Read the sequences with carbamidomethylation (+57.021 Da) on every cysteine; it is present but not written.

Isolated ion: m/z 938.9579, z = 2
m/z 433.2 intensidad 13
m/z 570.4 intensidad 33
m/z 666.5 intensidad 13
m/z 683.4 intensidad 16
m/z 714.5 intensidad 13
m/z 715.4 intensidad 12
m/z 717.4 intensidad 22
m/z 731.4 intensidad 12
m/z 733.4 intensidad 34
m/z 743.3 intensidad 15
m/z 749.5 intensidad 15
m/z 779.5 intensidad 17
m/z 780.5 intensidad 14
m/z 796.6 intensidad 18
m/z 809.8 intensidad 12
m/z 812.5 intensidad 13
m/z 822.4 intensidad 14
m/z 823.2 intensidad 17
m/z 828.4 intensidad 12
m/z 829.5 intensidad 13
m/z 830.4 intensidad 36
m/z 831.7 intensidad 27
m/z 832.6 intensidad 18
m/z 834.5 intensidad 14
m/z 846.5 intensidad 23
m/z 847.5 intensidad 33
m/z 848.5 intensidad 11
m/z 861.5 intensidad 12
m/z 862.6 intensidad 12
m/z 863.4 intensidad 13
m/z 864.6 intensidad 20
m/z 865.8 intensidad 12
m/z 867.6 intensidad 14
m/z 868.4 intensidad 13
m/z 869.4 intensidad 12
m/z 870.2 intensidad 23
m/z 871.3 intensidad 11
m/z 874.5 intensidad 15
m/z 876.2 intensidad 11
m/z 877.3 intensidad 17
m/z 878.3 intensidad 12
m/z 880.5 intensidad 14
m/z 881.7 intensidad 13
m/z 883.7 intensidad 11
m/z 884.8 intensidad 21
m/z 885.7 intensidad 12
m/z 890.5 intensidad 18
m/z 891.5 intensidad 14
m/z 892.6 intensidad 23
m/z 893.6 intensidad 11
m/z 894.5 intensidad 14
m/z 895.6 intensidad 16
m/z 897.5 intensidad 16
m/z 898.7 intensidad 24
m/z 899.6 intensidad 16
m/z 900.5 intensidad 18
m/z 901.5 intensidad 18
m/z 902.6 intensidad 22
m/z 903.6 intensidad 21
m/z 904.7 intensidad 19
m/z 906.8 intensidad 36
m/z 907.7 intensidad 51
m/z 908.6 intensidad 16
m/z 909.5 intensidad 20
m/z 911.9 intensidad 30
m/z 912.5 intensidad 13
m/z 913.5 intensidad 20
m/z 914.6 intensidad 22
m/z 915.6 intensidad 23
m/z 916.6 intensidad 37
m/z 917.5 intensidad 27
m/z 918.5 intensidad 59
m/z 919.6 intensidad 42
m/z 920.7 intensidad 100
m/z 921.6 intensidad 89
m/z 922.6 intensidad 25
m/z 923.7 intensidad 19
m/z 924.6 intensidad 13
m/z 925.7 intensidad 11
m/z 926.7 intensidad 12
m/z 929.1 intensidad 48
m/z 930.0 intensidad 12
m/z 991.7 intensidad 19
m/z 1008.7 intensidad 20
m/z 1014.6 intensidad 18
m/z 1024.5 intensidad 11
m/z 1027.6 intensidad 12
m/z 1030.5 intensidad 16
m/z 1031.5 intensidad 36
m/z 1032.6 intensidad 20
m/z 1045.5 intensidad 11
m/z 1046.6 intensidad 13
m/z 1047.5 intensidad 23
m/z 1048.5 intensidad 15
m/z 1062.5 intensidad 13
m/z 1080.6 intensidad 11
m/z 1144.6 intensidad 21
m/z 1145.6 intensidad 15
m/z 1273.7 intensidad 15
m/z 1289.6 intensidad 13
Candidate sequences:
* DVLM[Oxidation]EEIIANYHANTK: 99%
Elemental formula: C81H129N21O28S
Monoisotopic mass: 1875.9037 Da
Precursor mass error: -1.3 ppm
Matched intensity: 22%
Backbone bonds with an ion: 6 of 15
Measured neutral mass: 1875.901 Da
Residues whose order the peaks leave open: D1-E5, E6-I7, N10-Y11, A13-K16
Labelled peaks:
y4 433.2
y5 570.4
y6 or b6 733.4
b7-H2O 828.4
y7-NH3 830.4
b7 846.5
y7 847.5
y7 13C 848.5
y8-H2O 900.5
y8 918.5
y8 13C 919.6
y9-NH3 1014.6
b9 1030.5
y9 1031.5
y9 13C 1032.6
y10 or b10 1144.6
y11 1273.7
b11-H2O 1289.6

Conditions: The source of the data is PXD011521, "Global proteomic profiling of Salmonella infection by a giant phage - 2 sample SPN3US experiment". Proteolysis was carried out with trypsin. Recorded on LTQ Orbitrap Velos. Fragment tolerance: 0.5 m/z.